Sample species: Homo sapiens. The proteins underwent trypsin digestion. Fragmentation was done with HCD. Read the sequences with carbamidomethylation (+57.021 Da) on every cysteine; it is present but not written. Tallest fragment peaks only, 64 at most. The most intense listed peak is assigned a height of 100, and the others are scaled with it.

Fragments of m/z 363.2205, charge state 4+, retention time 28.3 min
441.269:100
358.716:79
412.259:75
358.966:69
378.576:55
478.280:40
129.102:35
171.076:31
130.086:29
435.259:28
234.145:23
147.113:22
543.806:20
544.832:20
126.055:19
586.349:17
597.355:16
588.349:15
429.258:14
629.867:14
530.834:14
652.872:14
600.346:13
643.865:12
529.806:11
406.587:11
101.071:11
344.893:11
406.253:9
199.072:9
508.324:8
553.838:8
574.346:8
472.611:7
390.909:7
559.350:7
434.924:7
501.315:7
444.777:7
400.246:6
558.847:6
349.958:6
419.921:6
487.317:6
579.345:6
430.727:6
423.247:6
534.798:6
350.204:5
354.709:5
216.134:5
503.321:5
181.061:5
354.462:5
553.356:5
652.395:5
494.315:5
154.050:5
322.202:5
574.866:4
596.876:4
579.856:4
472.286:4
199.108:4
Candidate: QSTTFRRLLISK [strong]
Mods: none
Theoretical neutral mass: 1448.8463 Da
Mass error: +4.5 ppm
Share of listed intensity explained: 58%
Source protein: Eukaryotic translation initiation factor 4 gamma 2 (EIF4G2, P78344)
Protein positions: 159-170
Fragment ions: y1 at 147.113, y2 at 234.145, y8³⁺ at 344.893, y9³⁺ at 378.576, y10³⁺ at 412.259, y11³⁺ at 441.269, y1-H2O at 129.102, y1-NH3 at 130.086, y2-H2O at 216.134, y8-NH3²⁺ at 508.324, y9-NH3²⁺ at 558.847, y11-H2O²⁺ at 652.395, b2-NH3 at 199.072, b7-NH3²⁺ at 430.727, b9-NH3²⁺ at 543.806, b10-NH3²⁺ at 600.346, b11-NH3²⁺ at 643.865, a1 at 101.071, p-H2O⁴⁺ at 358.716, p-NH3⁴⁺ at 358.966, y9-NH3²⁺+i at 559.350